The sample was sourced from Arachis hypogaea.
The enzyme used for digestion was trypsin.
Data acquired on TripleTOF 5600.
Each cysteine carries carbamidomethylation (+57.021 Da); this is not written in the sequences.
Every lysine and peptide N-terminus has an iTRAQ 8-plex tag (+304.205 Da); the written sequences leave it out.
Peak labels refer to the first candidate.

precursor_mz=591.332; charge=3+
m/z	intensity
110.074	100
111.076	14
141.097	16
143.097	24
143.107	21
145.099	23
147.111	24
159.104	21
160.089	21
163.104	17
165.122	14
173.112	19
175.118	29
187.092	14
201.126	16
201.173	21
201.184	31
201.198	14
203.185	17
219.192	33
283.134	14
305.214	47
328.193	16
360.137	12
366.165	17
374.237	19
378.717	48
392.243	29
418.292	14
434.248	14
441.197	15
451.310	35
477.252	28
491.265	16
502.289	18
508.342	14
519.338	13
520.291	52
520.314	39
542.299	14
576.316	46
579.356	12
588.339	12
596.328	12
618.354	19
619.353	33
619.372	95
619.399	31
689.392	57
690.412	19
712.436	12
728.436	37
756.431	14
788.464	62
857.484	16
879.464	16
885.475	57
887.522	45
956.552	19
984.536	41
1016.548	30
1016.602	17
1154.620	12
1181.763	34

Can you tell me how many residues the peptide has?
It contains 14 residues.

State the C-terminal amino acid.
R (arginine).

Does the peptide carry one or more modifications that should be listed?
No modification to report.

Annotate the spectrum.
110.074 -> Imm-H | 111.076 -> Imm-H M+1 | 175.118 -> y1 | 305.214 -> tag ion | 378.717 -> b4^2+ | 392.243 -> b1 | 502.289 -> b2-H2O | 542.299 -> b7^2+ | 576.316 -> y6 | 619.372 -> b3 | 689.392 -> y7 | 728.436 -> a4 | 756.431 -> b4 | 788.464 -> y8 | 885.475 -> b5 | 887.522 -> y9 | 984.536 -> b6

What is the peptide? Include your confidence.
SQVHEVVLVGGSTR (0.99)

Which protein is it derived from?
Heat shock 70 kDa protein (Ahy_A01g001390, A0A445EN20), residues 334 to 347; number of other genes with the same peptide: 1.

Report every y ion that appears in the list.
y1, y6, y7, y8 and y9.